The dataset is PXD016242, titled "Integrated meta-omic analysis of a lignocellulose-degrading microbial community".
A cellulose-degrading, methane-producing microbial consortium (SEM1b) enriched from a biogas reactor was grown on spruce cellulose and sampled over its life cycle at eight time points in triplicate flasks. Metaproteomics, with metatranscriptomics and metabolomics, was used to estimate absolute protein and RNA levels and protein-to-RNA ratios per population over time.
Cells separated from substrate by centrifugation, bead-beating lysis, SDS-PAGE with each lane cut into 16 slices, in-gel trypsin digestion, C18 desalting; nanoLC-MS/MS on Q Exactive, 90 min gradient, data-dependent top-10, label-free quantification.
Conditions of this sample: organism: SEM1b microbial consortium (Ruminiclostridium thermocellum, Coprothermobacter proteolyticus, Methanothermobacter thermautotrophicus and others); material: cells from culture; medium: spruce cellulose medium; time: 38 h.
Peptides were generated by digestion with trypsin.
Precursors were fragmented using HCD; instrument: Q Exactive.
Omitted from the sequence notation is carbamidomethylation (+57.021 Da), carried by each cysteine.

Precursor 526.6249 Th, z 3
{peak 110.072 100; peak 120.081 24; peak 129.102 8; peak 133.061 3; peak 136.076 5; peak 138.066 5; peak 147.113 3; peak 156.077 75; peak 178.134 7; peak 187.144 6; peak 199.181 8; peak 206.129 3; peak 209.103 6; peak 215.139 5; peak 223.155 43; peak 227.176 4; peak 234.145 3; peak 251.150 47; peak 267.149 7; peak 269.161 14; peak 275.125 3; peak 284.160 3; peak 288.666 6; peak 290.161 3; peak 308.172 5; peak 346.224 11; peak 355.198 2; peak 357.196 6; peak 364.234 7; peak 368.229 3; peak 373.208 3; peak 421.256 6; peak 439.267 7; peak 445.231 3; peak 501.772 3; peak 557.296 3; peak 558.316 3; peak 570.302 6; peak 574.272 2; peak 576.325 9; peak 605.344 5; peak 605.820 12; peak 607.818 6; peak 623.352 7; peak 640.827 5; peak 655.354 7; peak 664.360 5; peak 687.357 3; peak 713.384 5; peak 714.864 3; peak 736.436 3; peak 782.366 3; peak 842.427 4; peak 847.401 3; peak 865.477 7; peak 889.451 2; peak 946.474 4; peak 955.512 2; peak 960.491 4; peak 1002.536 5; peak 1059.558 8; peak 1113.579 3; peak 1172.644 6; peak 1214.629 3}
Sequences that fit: {"HLITSAIEHHAVLH": "high"}
Mods: none; Calculated monoisotopic mass: 1576.8474 Da; Precursor error: +3.5 ppm; Cleavages seen: 11 of 13; Organism: Thermoclostridium stercorarium; Observed mass: 1576.853 Da; Order not shown by the fragments: H1-L2, S5-A6
Labelled peaks:
- Imm-H, 110.072
- y1, 156.077
- b2, 251.150
- a2, 223.155
- y2, 269.161
- b11++, 605.820
- b3-H2O, 346.224
- y5, 576.325
- int(LI-CO), 199.181
- b8, 865.477
- b3, 364.234
- b12++, 655.354
- b6, 623.352
- y4, 439.267
- b10++, 570.302
- int(IT-CO), 187.144
- y6++, 357.196
- int(HA), 209.103
- y11++, 607.818
- y5++, 288.666
- y4-H2O, 421.256
- int(IT), 215.139
- int(HAV), 308.172
- y12++, 664.360
- y1-H2O, 138.066
- y6, 713.384
- b6-H2O, 605.344
- b9, 1002.536
- y7, 842.427
- int(LI), 227.176
- y3, 368.229
- b7, 736.436
- int(HH), 275.125
- y11, 1214.629
- y10++, 557.296
- b9++, 501.772
- y10, 1113.579
- int(HHAV), 445.231
- int(ITSA), 373.208
- y8, 955.512